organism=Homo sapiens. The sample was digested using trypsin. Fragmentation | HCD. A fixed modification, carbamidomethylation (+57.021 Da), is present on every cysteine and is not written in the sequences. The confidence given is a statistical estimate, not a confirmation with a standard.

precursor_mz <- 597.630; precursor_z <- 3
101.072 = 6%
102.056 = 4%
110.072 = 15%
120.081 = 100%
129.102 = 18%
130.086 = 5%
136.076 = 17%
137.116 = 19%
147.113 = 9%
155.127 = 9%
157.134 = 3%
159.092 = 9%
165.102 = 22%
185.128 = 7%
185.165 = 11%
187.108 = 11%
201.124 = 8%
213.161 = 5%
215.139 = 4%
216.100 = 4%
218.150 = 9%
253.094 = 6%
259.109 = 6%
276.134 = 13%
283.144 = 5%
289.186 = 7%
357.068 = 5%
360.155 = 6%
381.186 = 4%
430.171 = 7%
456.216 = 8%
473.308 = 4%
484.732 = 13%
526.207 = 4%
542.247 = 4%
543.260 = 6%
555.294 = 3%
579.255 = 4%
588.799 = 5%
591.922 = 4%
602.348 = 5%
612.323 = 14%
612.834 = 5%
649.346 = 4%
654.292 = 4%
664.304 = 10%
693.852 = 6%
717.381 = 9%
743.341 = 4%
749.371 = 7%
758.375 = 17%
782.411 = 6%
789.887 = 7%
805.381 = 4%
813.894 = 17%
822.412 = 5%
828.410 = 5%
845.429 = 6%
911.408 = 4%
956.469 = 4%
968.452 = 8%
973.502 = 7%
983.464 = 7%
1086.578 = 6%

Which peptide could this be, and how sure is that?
{"FQEYHIQQN[Deamidated]EALAAK": 0.98}

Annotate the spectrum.
y1 = 147.11 | y2 = 218.15 | y3 = 289.19 | y5 = 473.31 | y6 = 602.35 | y7 = 717.38 | y8 = 845.43 | y9 = 973.50 | y10 = 1086.58 | y11(2+) = 612.32 | y12(2+) = 693.85 | y13(2+) = 758.38 | y14(2+) = 822.41 | b2 = 276.13 | y1-18 = 129.10 | y1-17 = 130.09 | y2-17 = 201.12 | y8-17 = 828.41 | y9-17 = 956.47 | y13-18(2+) = 749.37 | b2-17 = 259.11 | b12-17(2+) = 743.34 | internal AL-28 = 157.13 | internal AL = 185.13 | internal EYH = 430.17 | internal EYHI = 543.26 | Q immonium = 101.07 | E immonium = 102.06 | H immonium = 110.07 | F immonium = 120.08 | Y immonium = 136.08

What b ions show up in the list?
b2.

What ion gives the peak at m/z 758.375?
mz=758.375; ion=y13(2+); description=the last 13 residues (EYHIQQNEALAAK), charge 2+

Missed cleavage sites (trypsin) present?
None present.